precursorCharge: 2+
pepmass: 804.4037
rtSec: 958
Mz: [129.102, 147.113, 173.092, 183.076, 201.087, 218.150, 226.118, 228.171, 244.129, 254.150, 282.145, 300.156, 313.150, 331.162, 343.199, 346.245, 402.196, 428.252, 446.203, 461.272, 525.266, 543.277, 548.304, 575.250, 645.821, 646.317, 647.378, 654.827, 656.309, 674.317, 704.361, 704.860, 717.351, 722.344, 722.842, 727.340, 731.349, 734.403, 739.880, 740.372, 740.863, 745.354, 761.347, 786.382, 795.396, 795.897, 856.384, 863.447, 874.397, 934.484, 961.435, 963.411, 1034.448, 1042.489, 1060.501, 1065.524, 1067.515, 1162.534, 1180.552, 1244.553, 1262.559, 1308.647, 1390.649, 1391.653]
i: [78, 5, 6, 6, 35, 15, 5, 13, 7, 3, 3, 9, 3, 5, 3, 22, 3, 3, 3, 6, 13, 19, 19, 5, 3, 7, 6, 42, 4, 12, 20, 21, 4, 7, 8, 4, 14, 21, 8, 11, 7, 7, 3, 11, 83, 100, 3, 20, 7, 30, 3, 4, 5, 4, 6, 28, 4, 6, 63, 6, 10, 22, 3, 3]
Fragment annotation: 129.102 = y(1)-H2O+; 147.113 = y(1)+; 173.092 = a(2)+; 183.076 = b(2)-H2O+; 201.087 = b(2)+; 218.150 = y(2)+; 228.171 = VK internal; 244.129 = KD internal; 282.145 = b(3)-H2O+; 300.156 = b(3)+; 313.150 = SDK-H2O internal; 331.162 = SDK internal; 343.199 = VKD internal; 346.245 = y(3)+; 402.196 = SDKA internal; 428.252 = b(4)+; 461.272 = y(4)+; 525.266 = b(5)-H2O+; 543.277 = b(5)+; 548.304 = y(5)+; 645.821 = y(12)-H2O++; 646.317 = y(12)-NH3++; 647.378 = y(6)+; 654.827 = y(12)++; 656.309 = b(6)-H2O+; 674.317 = b(6)+; 704.361 = y(13)++; 704.860 = y(13)++ M+1; 722.344 = b(14)-H2O++; 722.842 = b(14)-NH3++; 727.340 = b(7)-H2O+; 731.349 = b(14)++; 734.403 = y(7)+; 739.880 = y(14)++; 745.354 = b(7)+; 795.396 = prec-H2O++; 795.897 = prec-H2O++ M+1; 856.384 = b(8)-H2O+; 863.447 = y(8)+; 874.397 = b(8)+; 934.484 = y(9)+; 961.435 = b(9)+; 1042.489 = b(10)-H2O+; 1060.501 = b(10)+; 1065.524 = y(10)+; 1162.534 = y(11)-H2O+; 1180.552 = y(11)+; 1244.553 = b(12)-H2O+; 1262.559 = b(12)+; 1308.647 = y(12)+; 1390.649 = b(13)+; 1391.653 = b(13)+ M+1
First choice: EAVKDMAESVSDKAK
Posterior probability: 99%
Formula: C66H114N18O26S
Monoisotopic mass: 1606.7872 Da
Mass error: +3.5 ppm
Matched intensity: 93%
Bond coverage: 14 of 14
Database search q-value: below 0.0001
Protein's organism: Akkermansia muciniphila
Precursor neutral mass: 1606.793 Da
Residues the ladder does not order: none

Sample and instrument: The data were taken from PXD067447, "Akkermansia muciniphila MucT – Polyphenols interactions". The sample under study is from Akkermansia muciniphila ATCC BAA-835. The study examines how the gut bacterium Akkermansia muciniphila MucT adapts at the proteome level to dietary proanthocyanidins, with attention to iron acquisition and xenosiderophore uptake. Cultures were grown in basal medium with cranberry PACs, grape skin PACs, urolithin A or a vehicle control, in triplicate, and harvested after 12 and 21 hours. The sample: strain: MucT (ATCC BAA-835); material: cells; medium: basal medium; treatment: vehicle control; time: 12 h. Digest: trypsin. Acquisition: HCD on Orbitrap Exploris 480.